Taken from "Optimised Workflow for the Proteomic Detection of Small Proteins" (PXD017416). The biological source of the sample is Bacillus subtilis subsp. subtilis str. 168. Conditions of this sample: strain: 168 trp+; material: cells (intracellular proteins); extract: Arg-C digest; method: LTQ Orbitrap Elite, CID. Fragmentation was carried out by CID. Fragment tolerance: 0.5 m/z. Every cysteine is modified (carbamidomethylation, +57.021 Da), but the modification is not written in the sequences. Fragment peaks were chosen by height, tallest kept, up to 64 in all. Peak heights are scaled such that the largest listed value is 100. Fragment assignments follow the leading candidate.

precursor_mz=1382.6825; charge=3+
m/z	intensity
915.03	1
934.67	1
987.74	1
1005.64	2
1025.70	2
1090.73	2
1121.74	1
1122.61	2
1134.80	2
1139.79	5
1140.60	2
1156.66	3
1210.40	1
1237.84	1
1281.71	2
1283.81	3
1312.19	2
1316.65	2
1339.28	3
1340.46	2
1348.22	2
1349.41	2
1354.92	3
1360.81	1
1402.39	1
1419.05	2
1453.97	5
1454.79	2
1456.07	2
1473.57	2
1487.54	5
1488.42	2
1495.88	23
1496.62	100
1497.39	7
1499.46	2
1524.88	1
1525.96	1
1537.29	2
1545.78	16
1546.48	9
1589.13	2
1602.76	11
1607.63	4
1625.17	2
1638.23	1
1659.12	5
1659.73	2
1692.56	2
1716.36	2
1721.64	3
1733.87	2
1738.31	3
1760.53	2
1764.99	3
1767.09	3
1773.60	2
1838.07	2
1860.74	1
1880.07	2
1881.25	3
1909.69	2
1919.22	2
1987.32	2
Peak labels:
1139.79,b11-NH3+
1140.60,b11-NH3+ isotope
1156.66,b11+
1283.81,y24++
1453.97,y14+
1454.79,y14+ isotope
1495.88,y29++
1545.78,y30++
1764.99,b18+
1767.09,y17+
Best hit: ANQNSSNDLLVPGAAQAIDQMKLEIASEFGVNLGADTTSR
Match confidence: 90%
PTMs: none
Formula: C174H285N51O64S
Precursor error: -1.9 ppm
Explained intensity: 22%
Protein: Small, acid-soluble spore protein B (sspB, P04832)
Residues: 2-41
Measured neutral mass: 4145.026 Da